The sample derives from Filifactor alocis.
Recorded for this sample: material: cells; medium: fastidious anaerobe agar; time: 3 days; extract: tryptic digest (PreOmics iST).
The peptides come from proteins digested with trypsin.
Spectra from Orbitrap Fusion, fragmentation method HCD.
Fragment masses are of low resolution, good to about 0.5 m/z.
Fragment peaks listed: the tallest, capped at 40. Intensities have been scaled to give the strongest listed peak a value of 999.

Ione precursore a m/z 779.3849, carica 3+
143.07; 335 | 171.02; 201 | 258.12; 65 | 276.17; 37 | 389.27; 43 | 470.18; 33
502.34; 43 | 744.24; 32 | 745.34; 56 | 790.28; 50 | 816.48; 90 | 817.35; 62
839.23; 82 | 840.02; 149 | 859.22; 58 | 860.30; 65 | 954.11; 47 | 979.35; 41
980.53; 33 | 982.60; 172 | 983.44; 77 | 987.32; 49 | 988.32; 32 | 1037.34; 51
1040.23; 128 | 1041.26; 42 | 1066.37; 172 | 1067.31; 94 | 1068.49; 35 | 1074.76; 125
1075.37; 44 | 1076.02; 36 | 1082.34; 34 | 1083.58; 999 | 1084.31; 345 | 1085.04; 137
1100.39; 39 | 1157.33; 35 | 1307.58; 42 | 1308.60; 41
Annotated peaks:
  143.07 a2
  171.02 b2
  276.17 y2
  389.27 y3
  502.34 y4
  745.34 y6
  816.48 y7
  839.23 y15^2
  860.30 b17^2
  954.11 y17^2
  979.35 y8
  980.53 y8 isotope
  982.60 y18^2
  1040.23 y19^2
  1066.37 y9
  1067.31 y9 isotope
  1074.76 y20-H2O^2
  1083.58 y20^2
  1157.33 b12
  1307.58 y12
  1308.60 y12 isotope
First choice: AVSDGNDVRN[Deamidated]GAISYAQDILEK
Certainty: moderate, 80%
Next best: AVSDGN[Deamidated]DVRNGAISYAQDILEK (very low, 5%)
The peaks do not settle the modification site.
Protein match: Uncharacterized protein (HMPREF0389_00864, D6GQ89); Protein's organism: Filifactor alocis; Neutral mass: 2335.133 Da